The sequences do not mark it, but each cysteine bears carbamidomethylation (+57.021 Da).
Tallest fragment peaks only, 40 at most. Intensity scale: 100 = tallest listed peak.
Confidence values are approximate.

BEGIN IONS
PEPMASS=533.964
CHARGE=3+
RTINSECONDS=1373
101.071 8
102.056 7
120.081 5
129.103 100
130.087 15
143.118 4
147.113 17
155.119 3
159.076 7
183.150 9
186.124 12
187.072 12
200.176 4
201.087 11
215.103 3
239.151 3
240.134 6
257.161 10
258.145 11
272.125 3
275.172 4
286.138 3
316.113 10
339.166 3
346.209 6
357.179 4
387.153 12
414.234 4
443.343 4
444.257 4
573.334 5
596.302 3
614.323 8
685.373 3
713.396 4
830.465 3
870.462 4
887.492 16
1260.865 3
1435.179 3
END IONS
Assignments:
- 147.113: y(1)
- 275.172: y(2)
- 346.209: y(3)
- 573.334: y(5)
- 830.465: y(7)
- 887.492: y(8)
- 444.257: y(8)²⁺
- 414.234: b(4)
- 614.323: b(6)
- 713.396: b(7)
- 129.103: y(1)-H2O
- 130.087: y(1)-NH3
- 257.161: y(2)-H2O
- 258.145: y(2)-NH3
- 870.462: y(8)-NH3
- 596.302: b(6)-H2O
- 200.176: a(2)
- 272.125: int. AEA
- 286.138: int. VDA
- 316.113: int. DAE
- 339.166: int. ENI-H2O
- 357.179: int. ENI
- 387.153: int. DAEA
- 101.071: imm(Q)
- 102.056: imm(E)
Proposed sequence: KVDAEAVGKENIAQK [99%]
Elemental formula: C68H118N20O24; Calculated mass: 1598.8628 Da; Intensity explained: 75%; Cleavages seen: 8 of 14; Protein: Outer membrane protein (FUT82_11225, A0A0B7GUJ8); Position in protein: 72-86; Measured neutral mass: 1598.870 Da; Order taken from the database: K1-A4, E5-A6, K9-E10, N11-I12

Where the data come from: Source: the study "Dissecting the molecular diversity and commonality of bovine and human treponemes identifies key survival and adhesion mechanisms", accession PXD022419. Protein digestion was performed with trypsin. The mass spectrometer used for acquisition was Q Exactive.